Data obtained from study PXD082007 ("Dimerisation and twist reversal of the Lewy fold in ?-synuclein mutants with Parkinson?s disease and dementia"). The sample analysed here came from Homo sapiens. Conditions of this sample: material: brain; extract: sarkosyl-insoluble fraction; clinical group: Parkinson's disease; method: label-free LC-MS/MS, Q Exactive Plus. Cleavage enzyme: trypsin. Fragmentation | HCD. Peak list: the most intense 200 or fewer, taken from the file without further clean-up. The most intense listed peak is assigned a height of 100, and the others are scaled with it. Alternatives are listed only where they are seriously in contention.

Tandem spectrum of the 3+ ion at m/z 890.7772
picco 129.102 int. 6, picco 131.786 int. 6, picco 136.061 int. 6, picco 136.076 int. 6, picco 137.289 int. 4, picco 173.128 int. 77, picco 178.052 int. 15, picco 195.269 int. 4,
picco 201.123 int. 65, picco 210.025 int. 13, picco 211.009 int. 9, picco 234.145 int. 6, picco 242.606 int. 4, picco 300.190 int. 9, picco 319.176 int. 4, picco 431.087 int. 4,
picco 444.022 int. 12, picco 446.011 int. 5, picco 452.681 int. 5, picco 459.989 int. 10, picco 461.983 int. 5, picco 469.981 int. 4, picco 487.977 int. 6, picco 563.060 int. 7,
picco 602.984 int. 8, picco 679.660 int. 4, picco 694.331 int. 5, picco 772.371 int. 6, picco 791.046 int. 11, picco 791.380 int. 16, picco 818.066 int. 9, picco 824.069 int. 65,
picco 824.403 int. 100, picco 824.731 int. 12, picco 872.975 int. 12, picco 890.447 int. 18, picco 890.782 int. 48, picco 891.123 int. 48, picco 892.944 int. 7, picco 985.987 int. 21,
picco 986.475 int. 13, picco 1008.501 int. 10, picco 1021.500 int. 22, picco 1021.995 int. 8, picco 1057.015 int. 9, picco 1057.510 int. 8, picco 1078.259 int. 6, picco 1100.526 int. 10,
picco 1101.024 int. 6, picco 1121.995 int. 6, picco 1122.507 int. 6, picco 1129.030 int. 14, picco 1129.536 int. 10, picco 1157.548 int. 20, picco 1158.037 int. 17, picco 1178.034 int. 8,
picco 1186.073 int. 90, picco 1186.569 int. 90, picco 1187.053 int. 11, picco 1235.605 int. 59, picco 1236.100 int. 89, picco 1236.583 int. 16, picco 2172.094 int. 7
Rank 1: TVVGGGSAAGEGEARPSTPQRQASNASK
Confidence: 90%
Modifications: none
Elemental formula: C107H180N38O42
Intensity explained: 68%
Backbone bonds with an ion: 10 of 27
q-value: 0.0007
Taxon: Homo sapiens
Fragment annotation:
y26+++ iso1	824.40
y25++	1186.07
y25++ iso1	1186.57
y26++ iso1	1236.10
a2	173.13
b2	201.12
y26+++	824.07
y26++	1235.61
y20++	1021.50
y19++	985.99
y24++	1157.55
y25+++ iso1	791.38
y23++	1129.03
y26+++ iso2	824.73
y25+++	791.05
y23++ iso1	1129.54
y22++	1100.53
y21++	1057.02
b3	300.19
y21++ iso1	1057.51
y20++ iso1	1022.00
y17++	892.94
y22++ iso1	1101.02
y1-H2O	129.10
y2	234.15